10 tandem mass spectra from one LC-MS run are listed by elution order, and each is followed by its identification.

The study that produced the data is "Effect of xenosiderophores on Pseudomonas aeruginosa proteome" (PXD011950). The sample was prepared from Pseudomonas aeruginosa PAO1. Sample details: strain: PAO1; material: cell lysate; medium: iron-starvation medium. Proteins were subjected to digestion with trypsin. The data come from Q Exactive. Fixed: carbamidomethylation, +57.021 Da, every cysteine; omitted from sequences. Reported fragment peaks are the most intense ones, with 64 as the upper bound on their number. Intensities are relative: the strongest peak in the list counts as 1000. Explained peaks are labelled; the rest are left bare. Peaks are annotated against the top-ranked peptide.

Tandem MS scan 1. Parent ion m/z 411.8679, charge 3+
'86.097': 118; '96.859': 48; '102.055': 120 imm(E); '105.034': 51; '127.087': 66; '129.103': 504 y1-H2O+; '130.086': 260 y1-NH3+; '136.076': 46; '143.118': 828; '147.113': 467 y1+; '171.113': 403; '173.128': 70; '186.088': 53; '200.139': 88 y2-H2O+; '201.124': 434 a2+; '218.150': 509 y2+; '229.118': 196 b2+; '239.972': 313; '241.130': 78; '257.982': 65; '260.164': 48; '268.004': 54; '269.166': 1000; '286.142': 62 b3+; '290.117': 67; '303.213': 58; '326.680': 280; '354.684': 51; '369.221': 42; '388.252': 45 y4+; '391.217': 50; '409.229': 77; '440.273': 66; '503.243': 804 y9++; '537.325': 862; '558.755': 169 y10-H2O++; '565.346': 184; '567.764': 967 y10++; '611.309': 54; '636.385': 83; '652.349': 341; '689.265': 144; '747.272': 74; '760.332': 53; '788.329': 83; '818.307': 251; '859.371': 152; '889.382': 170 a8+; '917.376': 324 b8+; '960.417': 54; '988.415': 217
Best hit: VEGRDCEAVAK (99%)
Formula: C49H84N16O19S

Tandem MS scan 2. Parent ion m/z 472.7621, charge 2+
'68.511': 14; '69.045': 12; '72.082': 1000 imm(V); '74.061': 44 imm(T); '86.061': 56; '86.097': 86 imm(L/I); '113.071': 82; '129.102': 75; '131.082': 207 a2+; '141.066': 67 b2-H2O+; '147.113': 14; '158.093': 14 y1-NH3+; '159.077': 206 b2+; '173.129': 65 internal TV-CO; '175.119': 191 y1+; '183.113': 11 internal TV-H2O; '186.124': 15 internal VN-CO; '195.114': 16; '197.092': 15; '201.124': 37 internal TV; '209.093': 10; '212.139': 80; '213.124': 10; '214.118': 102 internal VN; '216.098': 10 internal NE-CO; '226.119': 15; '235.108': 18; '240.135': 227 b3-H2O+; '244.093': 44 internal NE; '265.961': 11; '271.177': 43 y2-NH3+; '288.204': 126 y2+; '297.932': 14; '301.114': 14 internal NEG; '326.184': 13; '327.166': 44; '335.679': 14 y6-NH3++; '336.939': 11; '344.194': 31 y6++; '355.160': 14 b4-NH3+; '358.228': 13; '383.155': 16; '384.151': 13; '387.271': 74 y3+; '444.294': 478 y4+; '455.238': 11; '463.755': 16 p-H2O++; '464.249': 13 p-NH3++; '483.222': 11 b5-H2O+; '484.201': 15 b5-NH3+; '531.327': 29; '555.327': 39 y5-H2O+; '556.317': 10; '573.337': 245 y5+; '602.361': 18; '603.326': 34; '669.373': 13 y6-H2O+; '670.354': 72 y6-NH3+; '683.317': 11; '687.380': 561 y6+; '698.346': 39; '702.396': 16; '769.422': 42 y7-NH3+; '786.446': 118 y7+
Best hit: GTVNEGVLR (99%)
Formula: C39H69N13O14

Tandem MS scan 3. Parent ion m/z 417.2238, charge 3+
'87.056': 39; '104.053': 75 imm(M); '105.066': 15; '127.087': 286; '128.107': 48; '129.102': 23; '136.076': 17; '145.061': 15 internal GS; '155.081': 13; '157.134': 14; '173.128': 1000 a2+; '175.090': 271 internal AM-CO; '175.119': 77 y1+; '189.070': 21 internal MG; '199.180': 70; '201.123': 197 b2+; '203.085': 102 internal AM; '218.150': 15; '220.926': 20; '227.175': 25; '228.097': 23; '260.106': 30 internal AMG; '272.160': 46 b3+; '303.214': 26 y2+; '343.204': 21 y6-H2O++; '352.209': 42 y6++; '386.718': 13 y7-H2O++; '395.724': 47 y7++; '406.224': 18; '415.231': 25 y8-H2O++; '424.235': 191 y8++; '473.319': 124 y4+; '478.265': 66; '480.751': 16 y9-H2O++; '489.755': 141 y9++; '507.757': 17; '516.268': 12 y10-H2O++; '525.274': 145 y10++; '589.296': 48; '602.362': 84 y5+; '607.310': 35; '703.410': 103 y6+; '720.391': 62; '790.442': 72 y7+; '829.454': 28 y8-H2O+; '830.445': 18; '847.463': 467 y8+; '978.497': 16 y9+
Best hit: SIAMGSTEGLKR (99%)
Formula: C51H92N16O18S

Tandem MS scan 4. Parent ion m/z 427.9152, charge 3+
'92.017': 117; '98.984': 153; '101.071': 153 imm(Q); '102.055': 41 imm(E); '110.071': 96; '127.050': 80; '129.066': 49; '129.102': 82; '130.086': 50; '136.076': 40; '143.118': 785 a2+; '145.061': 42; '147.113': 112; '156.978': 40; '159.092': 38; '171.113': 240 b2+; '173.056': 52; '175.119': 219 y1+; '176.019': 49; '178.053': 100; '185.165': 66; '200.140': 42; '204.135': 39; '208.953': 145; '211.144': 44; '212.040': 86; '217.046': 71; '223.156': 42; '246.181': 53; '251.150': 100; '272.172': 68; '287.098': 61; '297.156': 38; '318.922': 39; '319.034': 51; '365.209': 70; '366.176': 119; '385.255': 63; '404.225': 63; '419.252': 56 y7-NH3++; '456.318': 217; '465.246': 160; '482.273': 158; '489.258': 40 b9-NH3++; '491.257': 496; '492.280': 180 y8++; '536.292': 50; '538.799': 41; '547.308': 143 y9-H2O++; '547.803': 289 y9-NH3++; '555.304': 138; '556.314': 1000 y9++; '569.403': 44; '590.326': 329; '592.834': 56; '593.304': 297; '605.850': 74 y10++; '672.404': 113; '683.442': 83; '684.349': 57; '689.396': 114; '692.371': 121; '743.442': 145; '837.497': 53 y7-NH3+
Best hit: AVQEPERLALR (90%)
Formula: C55H96N18O17
Probable second peptide in the scan: HIDVQVVSQTR (3+, m/z 427.90): b2+ 251.150, b3+ 366.176, y3+ 404.225, b4+ 465.246, y4+ 491.257, y5+ 590.326, b5+ 593.304, y6+ 689.396, b6+ 692.371

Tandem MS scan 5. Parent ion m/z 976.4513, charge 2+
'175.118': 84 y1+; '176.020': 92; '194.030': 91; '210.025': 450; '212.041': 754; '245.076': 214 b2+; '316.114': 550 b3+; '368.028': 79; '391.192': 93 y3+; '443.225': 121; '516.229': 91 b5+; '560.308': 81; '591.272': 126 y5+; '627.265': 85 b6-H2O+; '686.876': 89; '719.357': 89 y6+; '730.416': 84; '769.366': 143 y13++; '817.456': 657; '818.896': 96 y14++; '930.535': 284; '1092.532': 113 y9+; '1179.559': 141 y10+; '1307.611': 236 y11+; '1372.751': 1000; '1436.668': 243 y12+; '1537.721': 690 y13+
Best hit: DEAVTEQSEMLKAEESR (99%)
Formula: C78H130N22O34S

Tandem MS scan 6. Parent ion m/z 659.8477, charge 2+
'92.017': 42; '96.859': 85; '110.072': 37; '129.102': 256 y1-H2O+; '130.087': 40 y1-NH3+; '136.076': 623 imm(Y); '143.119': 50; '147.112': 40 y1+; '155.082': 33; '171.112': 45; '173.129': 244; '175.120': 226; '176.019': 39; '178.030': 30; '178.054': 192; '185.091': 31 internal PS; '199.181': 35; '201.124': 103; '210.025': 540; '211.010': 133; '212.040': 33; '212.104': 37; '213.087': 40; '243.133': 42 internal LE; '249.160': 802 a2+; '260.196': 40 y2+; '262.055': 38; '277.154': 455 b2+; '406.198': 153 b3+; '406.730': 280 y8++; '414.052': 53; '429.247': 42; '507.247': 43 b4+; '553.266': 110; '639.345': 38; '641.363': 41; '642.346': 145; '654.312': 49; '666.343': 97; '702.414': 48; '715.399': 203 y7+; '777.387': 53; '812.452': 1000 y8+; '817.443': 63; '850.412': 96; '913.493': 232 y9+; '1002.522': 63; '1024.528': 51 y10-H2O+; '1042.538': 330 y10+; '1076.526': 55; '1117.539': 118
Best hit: YLETPPSAAELK (99%)
Formula: C60H95N13O20

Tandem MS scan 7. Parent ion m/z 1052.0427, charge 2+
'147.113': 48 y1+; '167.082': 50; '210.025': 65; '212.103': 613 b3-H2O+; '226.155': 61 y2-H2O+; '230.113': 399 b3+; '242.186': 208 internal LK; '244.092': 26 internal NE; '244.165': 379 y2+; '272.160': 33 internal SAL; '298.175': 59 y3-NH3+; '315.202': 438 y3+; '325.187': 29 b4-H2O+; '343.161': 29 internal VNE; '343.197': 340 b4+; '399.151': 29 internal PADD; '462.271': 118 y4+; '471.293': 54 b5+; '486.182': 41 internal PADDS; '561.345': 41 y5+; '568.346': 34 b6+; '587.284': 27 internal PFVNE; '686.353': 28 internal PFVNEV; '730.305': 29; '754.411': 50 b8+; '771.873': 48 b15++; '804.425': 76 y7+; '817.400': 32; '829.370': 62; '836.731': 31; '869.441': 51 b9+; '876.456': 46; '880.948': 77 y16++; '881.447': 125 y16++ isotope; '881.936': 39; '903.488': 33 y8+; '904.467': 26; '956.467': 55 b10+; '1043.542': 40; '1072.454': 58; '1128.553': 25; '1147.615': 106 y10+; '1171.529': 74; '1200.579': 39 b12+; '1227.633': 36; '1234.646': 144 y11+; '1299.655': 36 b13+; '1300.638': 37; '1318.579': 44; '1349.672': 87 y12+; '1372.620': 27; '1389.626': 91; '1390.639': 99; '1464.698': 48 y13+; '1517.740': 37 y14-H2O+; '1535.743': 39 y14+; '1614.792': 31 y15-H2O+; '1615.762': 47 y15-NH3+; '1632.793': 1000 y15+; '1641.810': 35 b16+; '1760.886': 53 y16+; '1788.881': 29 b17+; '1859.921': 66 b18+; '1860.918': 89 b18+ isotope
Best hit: ASALKPADDSPFVNEVFAPK (99%)
Formula: C96H147N23O30

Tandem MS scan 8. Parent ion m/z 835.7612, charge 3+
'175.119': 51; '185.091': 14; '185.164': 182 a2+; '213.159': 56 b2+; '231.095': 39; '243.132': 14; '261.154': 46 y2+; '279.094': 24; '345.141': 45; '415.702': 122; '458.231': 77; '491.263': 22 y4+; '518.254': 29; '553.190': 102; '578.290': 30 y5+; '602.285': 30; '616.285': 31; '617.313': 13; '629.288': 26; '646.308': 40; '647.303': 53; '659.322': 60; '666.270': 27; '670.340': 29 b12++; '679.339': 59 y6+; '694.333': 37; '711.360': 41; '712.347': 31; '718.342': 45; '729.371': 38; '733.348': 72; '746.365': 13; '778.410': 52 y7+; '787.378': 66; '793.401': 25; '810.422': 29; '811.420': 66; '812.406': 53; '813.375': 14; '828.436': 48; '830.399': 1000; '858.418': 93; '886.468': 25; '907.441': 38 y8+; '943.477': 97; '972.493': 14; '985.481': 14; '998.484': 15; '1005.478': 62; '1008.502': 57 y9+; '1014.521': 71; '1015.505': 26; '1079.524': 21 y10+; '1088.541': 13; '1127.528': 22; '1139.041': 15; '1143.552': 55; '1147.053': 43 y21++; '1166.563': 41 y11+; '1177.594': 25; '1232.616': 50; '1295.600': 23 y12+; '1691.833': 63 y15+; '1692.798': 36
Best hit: VIGEETGKPLWESATEVTSMVNK (90%)
Formula: C109H177N27O38S

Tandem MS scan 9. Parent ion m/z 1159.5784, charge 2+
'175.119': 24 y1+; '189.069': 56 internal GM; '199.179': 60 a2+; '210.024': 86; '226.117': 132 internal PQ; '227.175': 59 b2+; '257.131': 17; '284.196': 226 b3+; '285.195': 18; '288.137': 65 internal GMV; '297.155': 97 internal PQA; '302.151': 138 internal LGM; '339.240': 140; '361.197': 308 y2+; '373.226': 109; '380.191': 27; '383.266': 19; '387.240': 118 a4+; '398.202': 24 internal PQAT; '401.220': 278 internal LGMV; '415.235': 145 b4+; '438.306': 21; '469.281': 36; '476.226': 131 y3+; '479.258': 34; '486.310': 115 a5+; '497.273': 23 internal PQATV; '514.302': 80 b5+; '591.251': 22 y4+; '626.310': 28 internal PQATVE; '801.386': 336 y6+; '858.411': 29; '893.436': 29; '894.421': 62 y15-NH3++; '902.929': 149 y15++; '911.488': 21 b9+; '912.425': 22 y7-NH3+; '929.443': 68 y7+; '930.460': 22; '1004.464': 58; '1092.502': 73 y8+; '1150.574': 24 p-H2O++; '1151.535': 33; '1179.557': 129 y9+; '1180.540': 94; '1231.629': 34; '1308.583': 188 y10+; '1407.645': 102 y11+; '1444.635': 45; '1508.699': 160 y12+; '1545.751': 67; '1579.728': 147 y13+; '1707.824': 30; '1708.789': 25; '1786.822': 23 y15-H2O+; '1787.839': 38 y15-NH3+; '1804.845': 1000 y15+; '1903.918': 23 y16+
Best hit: ILGMVPQATVESYQPIDDWR (99%)
Formula: C104H160N26O32S

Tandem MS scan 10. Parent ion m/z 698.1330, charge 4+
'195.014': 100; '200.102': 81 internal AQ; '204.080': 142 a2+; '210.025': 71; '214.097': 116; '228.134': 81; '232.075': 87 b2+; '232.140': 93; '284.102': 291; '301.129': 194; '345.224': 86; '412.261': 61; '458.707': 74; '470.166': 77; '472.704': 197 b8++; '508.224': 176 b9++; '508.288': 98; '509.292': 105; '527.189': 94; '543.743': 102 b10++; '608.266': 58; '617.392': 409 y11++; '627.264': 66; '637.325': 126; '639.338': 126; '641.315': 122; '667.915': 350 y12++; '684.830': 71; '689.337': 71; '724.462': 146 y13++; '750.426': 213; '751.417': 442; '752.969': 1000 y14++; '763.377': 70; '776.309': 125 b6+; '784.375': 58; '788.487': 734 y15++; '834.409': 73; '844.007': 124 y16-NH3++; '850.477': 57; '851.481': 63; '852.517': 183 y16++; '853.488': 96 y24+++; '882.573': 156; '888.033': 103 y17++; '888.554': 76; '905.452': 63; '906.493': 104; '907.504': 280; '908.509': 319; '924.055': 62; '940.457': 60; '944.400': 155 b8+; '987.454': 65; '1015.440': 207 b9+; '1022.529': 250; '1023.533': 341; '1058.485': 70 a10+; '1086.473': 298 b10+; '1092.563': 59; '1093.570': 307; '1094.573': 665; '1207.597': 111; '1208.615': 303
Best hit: CAWSRDPAAAQAGITPAAQLPVLLRR (90%)
Formula: C122H201N39O34S